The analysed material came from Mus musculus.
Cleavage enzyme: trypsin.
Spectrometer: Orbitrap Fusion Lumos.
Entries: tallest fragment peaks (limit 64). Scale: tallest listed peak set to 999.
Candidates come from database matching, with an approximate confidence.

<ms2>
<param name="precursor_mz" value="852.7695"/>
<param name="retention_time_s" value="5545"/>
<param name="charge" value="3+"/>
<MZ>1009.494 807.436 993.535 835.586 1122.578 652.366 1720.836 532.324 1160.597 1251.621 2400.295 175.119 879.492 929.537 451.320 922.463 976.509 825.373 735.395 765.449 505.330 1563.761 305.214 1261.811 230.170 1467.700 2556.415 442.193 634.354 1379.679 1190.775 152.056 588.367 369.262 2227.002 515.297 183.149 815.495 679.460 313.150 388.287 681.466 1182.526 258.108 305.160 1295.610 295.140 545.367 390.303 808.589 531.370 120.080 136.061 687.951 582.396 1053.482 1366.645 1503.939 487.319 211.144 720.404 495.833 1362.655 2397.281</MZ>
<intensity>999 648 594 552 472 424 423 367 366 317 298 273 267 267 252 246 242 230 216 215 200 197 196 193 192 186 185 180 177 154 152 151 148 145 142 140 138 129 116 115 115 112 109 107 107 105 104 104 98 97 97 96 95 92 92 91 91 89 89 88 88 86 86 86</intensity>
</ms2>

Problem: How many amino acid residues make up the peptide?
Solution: The peptide is 20 residues long.

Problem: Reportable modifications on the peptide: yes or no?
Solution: Yes. To report: a TMTpro tag on the N-terminus and oxidation on M3.

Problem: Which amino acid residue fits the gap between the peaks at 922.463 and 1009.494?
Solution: The gap equals 87.031 and corresponds to serine (S), which has a residue mass of 87.032.

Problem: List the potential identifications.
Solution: (tmtpro)-ISM(ox)INNPSQEISDSSTPIFR
Probability: 99%
Lower-ranked matches: n/a

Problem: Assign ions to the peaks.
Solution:
120.080 → imm. F
175.119 → y1
183.149 → internal PI-CO
211.144 → internal PI
258.108 → internal QE
295.140 → internal PSQ-H2O
305.160 → y2-NH3
305.214 → tag ion
313.150 → internal PSQ
390.303 → a1
442.193 → internal PSQE
487.319 → b2-H2O
505.330 → b2
515.297 → y4-NH3
532.324 → y4
588.367 → b3-CH4SO
634.354 → b3-H2O
652.366 → b3
720.404 → y6
765.449 → b4
807.436 → y7
815.495 → b5-CH4SO
879.492 → b5
922.463 → y8
929.537 → b6-CH4SO
976.509 → b6-NH3
993.535 → b6
1009.494 → y9
1122.578 → y10
1160.597 → b8-NH3
1251.621 → y11
1362.655 → y12-NH3
1379.679 → y12
1563.761 → y14
Probably co-isolated: (tmtpro)-K(tmtpro)VPGVTAIELDEDTGTFR (3+, m/z 852.81): y7 825.373, y9 1053.482, y10 1182.526, b6 1190.775, b7 1261.811, y11 1295.610, y12 1366.645, y13 1467.700, b9 1503.939, y16 1720.836